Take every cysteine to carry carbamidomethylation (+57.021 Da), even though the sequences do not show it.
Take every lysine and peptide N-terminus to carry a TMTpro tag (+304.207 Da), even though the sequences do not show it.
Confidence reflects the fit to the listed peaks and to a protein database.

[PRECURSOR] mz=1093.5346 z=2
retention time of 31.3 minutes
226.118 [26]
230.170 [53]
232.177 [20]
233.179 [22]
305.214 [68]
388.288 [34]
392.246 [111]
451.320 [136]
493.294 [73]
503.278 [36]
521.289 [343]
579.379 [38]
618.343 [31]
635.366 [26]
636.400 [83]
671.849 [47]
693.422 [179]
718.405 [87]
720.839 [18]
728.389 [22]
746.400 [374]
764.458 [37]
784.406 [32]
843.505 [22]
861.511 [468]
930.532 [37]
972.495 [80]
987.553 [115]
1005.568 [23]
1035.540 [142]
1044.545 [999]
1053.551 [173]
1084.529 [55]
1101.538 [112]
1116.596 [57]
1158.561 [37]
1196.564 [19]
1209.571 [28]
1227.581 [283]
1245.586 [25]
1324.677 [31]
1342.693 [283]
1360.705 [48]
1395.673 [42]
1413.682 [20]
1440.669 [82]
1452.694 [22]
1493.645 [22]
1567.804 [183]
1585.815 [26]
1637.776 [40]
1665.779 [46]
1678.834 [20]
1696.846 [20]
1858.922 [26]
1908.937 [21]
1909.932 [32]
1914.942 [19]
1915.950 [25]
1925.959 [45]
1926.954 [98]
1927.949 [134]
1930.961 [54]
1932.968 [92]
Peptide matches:
* SEPQPEEGS(+79.97)PAGGQK - 99%
Modifications: phosphorylation on S9; Chemical formula: C77[13C]14H147N20[15N]4O35P; Calculated mass: 2185.0549 Da; Explained intensity: 79%; Bonds covered: 13 of 14; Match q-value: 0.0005; Protein match: DNA (cytosine-5)-methyltransferase 3A (DNMT3A, Q9Y6K1); Location: 97-111; Taxon: Homo sapiens; Observed mass: 2185.055 Da
Fragment annotation: 226.118: int(PQ), 305.214: intact tag, 392.246: b1, 451.320: y1, 493.294: a2, 503.278: b2-H2O, 521.289: b2, 579.379: y2, 618.343: b3, 636.400: y3, 671.849: y11-H3PO4++, 693.422: y4, 718.405: a4, 720.839: y11++, 728.389: b4-H2O, 746.400: b4, 764.458: y5, 784.406: y13-H3PO4++, 861.511: y6, 930.532: y7-H3PO4, 972.495: b6, 987.553: y8-H3PO4, 1044.545: p-H3PO4++, 1084.529: p-H2O++, 1101.538: b7, 1116.596: y9-H3PO4, 1158.561: b8, 1196.564: y9-H2O, 1227.581: b9-H3PO4, 1342.693: y11-H3PO4, 1395.673: b11-H3PO4, 1440.669: y11, 1452.694: b12-H3PO4, 1493.645: b11, 1567.804: y13-H3PO4, 1637.776: b14-H3PO4, 1665.779: y13, 1696.846: y14-H3PO4

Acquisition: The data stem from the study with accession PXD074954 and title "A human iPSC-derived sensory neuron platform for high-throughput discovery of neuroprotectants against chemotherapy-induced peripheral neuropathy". The sample material stems from Homo sapiens. Experimental condition: run type: fraction series; extract: Fe-NTA phosphopeptide enrichment; fraction: 19. For digestion, trypsin was used. Fragmentation by HCD; spectra measured on Orbitrap Ascend.